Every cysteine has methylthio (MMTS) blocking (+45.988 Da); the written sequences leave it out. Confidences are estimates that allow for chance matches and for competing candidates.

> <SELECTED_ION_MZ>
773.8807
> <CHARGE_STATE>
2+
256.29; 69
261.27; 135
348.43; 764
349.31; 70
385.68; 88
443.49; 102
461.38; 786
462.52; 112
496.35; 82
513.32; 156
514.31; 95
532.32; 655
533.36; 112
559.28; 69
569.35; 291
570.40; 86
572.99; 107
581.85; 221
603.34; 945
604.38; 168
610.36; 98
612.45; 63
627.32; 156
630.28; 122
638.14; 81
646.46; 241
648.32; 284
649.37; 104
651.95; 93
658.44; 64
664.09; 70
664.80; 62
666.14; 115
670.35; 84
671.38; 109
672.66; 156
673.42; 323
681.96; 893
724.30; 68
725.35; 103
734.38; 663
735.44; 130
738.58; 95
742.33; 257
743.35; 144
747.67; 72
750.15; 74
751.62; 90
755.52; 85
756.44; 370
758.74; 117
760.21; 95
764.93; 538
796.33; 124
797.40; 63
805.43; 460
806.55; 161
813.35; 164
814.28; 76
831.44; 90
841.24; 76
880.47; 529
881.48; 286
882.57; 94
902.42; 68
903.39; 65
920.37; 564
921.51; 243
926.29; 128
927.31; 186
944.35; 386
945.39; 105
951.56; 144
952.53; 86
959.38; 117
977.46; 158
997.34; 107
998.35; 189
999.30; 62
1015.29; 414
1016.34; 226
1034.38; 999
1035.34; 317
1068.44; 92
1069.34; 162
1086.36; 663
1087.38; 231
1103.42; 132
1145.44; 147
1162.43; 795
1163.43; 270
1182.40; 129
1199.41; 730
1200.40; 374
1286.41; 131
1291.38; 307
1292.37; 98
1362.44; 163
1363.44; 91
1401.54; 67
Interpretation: ALAEQNDAMAALSNK
Probability: 0.99
Alternative assignments: none
Mods: none
Formula: C63H107N19O24S
Precursor mass error: +0.7 ppm
Bonds covered: 13 of 14
Protein: Ribosome-binding protein 1 (BEMITA_LOCUS13219, A0A9P0F936)
Neutral mass: 1545.747 Da
Stretches of unproven order: N14-K15
Labelled peaks: 256.29: b3; 261.27: y2; 461.38: y4; 462.52: y4 13C; 513.32: b5; 532.32: y5; 533.36: y5 13C; 581.85: y11(2+); 603.34: y6; 604.38: y6 13C; 610.36: b6-NH3; 627.32: b6; 646.46: y12(2+); 681.96: y13(2+); 724.30: b7-H2O; 734.38: y7; 735.44: y7 13C; 738.58: y14(2+); 742.33: b7; 743.35: b7 13C; 764.93: prec-H2O(2+); 796.33: b8-NH3; 797.40: b8-NH3 13C; 805.43: y8; 806.55: y8 13C; 813.35: b8; 814.28: b8 13C; 902.42: y9-H2O; 920.37: y9; 921.51: y9 13C; 926.29: b9-H2O; 927.31: b9-NH3; 944.35: b9; 945.39: b9 13C; 997.34: b10-H2O; 998.35: b10-NH3; 999.30: b10-NH3 13C; 1015.29: b10; 1016.34: b10 13C; 1034.38: y10; 1035.34: y10 13C; 1068.44: b11-H2O; 1069.34: b11-NH3; 1086.36: b11; 1087.38: b11 13C; 1145.44: y11-NH3; 1162.43: y11; 1163.43: y11 13C; 1182.40: b12-NH3; 1199.41: b12; 1200.40: b12 13C; 1286.41: b13; 1291.38: y12; 1292.37: y12 13C; 1362.44: y13; 1363.44: y13 13C

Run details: The origin of the sample is Bemisia tabaci. Conditions of this sample: material: whole adult insects; medium: cotton seedlings. Proteolysis was carried out with trypsin. MS/MS acquired on LTQ Orbitrap Velos. Fragments were measured at unit resolution, so match them within 0.5 m/z.